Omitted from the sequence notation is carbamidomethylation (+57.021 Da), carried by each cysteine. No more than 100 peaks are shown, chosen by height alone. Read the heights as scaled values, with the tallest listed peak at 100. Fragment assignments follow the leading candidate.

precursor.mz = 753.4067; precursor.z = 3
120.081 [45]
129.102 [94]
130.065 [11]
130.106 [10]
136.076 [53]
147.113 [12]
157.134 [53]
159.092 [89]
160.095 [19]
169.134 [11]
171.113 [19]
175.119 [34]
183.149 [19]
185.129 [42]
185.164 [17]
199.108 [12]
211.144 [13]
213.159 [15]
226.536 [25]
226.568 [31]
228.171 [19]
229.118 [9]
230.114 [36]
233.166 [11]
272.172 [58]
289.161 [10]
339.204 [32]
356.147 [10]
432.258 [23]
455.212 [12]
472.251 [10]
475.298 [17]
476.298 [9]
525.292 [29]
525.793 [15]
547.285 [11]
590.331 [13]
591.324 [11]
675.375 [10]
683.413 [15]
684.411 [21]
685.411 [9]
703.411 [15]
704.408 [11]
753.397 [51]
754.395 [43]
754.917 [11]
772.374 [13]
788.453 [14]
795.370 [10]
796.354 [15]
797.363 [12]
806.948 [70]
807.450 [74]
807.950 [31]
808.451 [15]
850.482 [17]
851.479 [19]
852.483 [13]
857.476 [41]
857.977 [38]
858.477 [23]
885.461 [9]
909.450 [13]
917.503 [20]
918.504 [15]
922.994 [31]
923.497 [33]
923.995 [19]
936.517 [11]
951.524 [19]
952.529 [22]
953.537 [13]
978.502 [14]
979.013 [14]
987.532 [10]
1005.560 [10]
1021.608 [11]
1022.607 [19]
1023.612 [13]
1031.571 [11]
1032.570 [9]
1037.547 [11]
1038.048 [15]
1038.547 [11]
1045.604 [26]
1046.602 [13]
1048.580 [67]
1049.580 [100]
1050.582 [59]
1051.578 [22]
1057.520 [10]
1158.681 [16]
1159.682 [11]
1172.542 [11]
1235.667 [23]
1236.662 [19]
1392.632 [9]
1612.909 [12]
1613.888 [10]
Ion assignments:
- y1, 175.119
- y4, 432.258
- y5, 547.285
- y6, 675.375
- y7, 788.453
- y8, 917.503
- y9, 1045.604
- y10, 1158.681
- y14, 1612.909
- y14++, 806.948
- y15++, 857.476
- y16++, 922.994
- y18++, 1037.547
- b2, 185.129
- y17-NH3++, 978.502
- a2, 157.134
- internal-PEE, 356.147
- internal-PEEV, 455.212
- y14++ iso1, 807.450
- y14++ iso2, 807.950
- y14++ iso3, 808.451
- y15++ iso1, 857.977
- y15++ iso2, 858.477
- y8 iso1, 918.504
- y16++ iso1, 923.497
- y16++ iso2, 923.995
- y18++ iso1, 1038.048
- y18++ iso2, 1038.547
- y9 iso1, 1046.602
- y10 iso1, 1159.682
Proposed peptides:
  ALTQMTPEEVIKEIKDSGLR: firm, 99%
Calculated mass: 2257.1988 Da
Cleavages seen: 12 of 19
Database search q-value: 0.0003
Source protein: NADH:ubiquinone oxidoreductase, NADH-binding (51 kD) subunit (Ferpe_1118, H9UCH6)
Location: 148-167
Taxon: Fervidobacterium pennivorans
Order taken from the database: A1-L2, T3-Q4, P7-V10, S17-L19
Apparently also in the isolation window: VKIDVQPLQWPTFLDATKR [z=3] - b2 228.171, y4 475.298, b6 683.413, y6 703.411, y7 850.482, y8 951.524, b9 1021.608, y9 1048.580

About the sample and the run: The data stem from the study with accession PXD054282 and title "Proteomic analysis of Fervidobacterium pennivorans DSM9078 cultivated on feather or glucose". Derived from Fervidobacterium pennivorans DSM 9078. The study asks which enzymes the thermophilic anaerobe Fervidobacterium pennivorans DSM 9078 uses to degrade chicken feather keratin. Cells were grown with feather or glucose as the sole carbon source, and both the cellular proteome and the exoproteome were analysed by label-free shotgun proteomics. Conditions of this sample: strain: DSM 9078; genome: CP003260. Enzyme used for proteolysis: trypsin. The experiment used Orbitrap Exploris 480 as its mass spectrometer.